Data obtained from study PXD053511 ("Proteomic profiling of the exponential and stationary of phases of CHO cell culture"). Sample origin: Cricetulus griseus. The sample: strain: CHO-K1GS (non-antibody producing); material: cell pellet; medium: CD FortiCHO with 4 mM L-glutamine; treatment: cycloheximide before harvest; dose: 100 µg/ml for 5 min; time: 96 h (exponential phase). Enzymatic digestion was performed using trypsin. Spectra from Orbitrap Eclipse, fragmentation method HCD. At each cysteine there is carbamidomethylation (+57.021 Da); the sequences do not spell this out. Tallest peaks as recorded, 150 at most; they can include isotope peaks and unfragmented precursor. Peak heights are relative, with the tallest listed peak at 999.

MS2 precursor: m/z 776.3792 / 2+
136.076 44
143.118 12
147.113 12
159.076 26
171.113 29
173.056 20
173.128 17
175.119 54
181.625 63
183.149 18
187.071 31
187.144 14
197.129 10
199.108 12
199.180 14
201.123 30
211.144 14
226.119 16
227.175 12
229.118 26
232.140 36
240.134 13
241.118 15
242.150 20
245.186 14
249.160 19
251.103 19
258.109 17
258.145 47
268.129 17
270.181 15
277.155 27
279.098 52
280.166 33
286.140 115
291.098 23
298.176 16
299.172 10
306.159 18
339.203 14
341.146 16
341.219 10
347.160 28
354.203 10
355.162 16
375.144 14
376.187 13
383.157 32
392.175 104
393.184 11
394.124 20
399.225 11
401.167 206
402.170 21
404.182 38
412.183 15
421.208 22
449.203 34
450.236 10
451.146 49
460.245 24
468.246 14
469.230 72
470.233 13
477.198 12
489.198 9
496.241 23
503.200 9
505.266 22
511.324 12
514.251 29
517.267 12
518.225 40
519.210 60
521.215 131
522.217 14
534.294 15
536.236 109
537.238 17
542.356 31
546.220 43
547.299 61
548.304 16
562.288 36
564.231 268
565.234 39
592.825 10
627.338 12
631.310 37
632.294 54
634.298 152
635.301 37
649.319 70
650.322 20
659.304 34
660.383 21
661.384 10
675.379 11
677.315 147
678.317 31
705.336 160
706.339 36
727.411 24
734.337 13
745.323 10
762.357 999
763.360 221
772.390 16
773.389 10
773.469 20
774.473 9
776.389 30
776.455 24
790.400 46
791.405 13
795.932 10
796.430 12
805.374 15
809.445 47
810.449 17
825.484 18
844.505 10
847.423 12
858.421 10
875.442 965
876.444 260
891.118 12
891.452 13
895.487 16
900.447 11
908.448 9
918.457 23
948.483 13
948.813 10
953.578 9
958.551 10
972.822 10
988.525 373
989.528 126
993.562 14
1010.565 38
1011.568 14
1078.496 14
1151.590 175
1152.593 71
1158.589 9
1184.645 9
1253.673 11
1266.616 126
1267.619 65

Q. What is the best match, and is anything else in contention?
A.
- DGLDYILGALECGR [0.99]

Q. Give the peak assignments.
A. y7+ = 762.357, y8+ = 875.442, y9+ = 988.525, b5+ = 564.231, y8+ M+1 = 876.444, y7+ M+1 = 763.360, b4+ = 401.167, y10+ = 1151.590, y6+ = 705.336, y5+ = 634.298, b6+ = 677.315, y4+ = 521.215, y9+ M+1 = 989.528, y11+ = 1266.616, b3+ = 286.140, a5+ = 536.236, y3+ = 392.175, y10+ M+1 = 1152.593, a6+ = 649.319, y11+ M+1 = 1267.619, y1+ = 175.119, int(DY) = 279.098, a3+ = 258.145, b7+ = 790.400, imm. Y = 136.076, b5-H2O+ = 546.220, b5+ M+1 = 565.234, y5+ M+1 = 635.301, y2+ = 232.140, y6+ M+1 = 706.339, int(GLDY) = 449.203, b6-H2O+ = 659.304, b4-H2O+ = 383.157, b6+ M+1 = 678.317, int(LD-CO) = 201.123, int(GL) = 171.113, int(YI) = 277.155, int(LD) = 229.118, b9+ = 918.457, int(LDYI) = 505.266, b4+ M+1 = 402.170, a6+ M+1 = 650.322, int(LGA) = 242.150, b2+ = 173.056, int(YI-CO) = 249.160, int(DY-CO) = 251.103, a5+ M+1 = 537.238, b3-H2O+ = 268.129, b7-H2O+ = 772.390, int(IL-CO) = 199.180, y4+ M+1 = 522.217, y3-NH3+ = 375.144, b7+ M+1 = 791.405, int(IL) = 227.175, b8+ = 847.423, int(GL-CO) = 143.118, b9-H2O+ = 900.447, b7-H2O+ M+1 = 773.389, y8-NH3+ = 858.421, y4-H2O+ = 503.200

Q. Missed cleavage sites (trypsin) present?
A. Count: 0.

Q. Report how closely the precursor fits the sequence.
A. Using the theoretical m/z of 776.3772, one obtains an error of +2.5 ppm.